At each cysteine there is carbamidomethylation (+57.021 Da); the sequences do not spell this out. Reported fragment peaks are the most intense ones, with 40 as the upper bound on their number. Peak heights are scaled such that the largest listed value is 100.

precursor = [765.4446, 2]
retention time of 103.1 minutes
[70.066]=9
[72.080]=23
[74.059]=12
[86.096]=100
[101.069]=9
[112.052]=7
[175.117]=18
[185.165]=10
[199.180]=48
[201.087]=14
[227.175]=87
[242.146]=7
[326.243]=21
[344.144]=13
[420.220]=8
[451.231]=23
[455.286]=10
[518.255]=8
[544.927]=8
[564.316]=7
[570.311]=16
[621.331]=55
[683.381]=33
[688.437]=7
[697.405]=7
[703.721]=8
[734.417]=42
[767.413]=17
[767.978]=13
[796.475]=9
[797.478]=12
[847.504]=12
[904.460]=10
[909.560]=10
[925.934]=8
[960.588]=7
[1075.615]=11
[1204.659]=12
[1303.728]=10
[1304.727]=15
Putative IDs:
- ILVEDLLLGLFER (99%)
Modified residues: none | Monoisotopic mass: 1528.8865 Da | Cleavages seen: 10 of 12 | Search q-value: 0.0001 | Residues whose order the peaks leave open: F11-E12
Fragment ions:
72.08 → imm V
86.10 → imm L/I
175.12 → y1
199.18 → a2
227.18 → b2
326.24 → b3
344.14 → internal VED
451.23 → y3
455.29 → b4
564.32 → y4
570.31 → b5
621.33 → y5
734.42 → y6
796.48 → b7
847.50 → y7
909.56 → b8
960.59 → y8
1075.62 → y9
1204.66 → y10
1303.73 → y11
1304.73 → y11 13C

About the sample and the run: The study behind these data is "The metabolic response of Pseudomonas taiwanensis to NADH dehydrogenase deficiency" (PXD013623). This sample is of Pseudomonas taiwanensis origin. The study tests whether the three respiratory-chain NADH dehydrogenases of the obligate aerobe Pseudomonas taiwanensis are essential, and how knocking out their genes affects physiology and metabolism. Proteomes of wild type and knockout strains were sampled at early, mid and late exponential growth. Recorded for this sample: strain: VLB120; material: cells. Digestion enzyme: trypsin. The experiment used 6550 iFunnel Q-TOF LC/MS as its mass spectrometer.